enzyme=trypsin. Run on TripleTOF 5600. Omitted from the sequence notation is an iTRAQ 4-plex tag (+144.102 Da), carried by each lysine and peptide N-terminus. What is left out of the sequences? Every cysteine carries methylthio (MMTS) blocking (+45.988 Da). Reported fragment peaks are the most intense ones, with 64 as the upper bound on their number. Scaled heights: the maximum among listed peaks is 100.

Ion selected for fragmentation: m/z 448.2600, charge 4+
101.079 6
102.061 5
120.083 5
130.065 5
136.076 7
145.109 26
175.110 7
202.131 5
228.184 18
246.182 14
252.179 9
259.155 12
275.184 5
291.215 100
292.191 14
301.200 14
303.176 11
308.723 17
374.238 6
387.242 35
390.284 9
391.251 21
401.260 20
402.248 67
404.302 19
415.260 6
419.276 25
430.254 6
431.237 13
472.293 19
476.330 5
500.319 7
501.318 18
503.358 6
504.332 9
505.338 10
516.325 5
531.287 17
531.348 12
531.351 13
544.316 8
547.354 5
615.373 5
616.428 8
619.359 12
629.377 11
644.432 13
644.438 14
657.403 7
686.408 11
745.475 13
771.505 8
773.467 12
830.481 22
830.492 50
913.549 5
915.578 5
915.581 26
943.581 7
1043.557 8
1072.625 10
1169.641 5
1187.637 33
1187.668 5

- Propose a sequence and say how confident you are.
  {"NKLEGLEDALQK": "99%"}

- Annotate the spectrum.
  291.215 y1
419.276 y2
259.155 b1
531.348 b2
644.432 b3
773.467 b4
387.242 b4++
830.492 b5
943.581 b6
472.293 b6++
1072.625 b7
1187.637 b8
401.260 y2-H2O
402.248 y2-NH3
1169.641 b8-H2O
503.358 a2
616.428 a3
745.475 a4
915.581 a6
145.109 intact tag

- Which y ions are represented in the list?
  y1 and y2.